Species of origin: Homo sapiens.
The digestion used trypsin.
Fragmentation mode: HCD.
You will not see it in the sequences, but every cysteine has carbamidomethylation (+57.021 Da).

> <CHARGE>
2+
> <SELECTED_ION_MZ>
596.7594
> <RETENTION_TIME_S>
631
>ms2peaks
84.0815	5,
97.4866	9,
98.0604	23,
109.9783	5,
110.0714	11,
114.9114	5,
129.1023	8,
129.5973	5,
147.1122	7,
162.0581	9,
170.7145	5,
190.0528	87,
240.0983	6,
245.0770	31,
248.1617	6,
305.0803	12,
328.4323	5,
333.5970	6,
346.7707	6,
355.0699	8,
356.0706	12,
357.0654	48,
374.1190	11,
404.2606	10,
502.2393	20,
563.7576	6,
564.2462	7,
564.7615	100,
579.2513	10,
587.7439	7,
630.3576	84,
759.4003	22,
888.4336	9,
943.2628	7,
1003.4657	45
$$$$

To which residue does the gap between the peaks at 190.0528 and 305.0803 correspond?
Spacing 115.0275 -> aspartate (D), residue mass 115.0269.

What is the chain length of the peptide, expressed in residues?
The peptide has 9 residues.

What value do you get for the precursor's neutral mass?
The neutral mass is 1191.504 Da, from (m/z − 1.00728) × 2.

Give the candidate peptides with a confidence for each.
(+42.01)-M(+15.99)DEEPERTK
Chance of being right: 99%

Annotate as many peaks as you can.
84.0815 -> imm. K-NH3 | 129.1023 -> y1-H2O+ | 147.1122 -> y1+ | 162.0581 -> a1+ | 190.0528 -> b1+ | 245.0770 -> internal DE | 248.1617 -> y2+ | 305.0803 -> b2+ | 374.1190 -> internal DEE | 404.2606 -> y3+ | 502.2393 -> y8++ | 564.7615 -> p-CH4SO++ | 630.3576 -> y5+ | 759.4003 -> y6+ | 888.4336 -> y7+ | 1003.4657 -> y8+

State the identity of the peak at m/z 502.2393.
m/z 502.2393 corresponds to y8++, i.e. the last 8 residues (DEEPERTK), charge 2+.

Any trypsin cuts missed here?
Yes: after R7 (1 in all).

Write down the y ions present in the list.
y1, y2, y3, y5, y6, y7 and y8.

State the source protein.
General transcription factor IIH subunit 2-like protein (GTF2H2C, Q6P1K8), residues 1 to 9 (not unique: other genes encoding it, 1).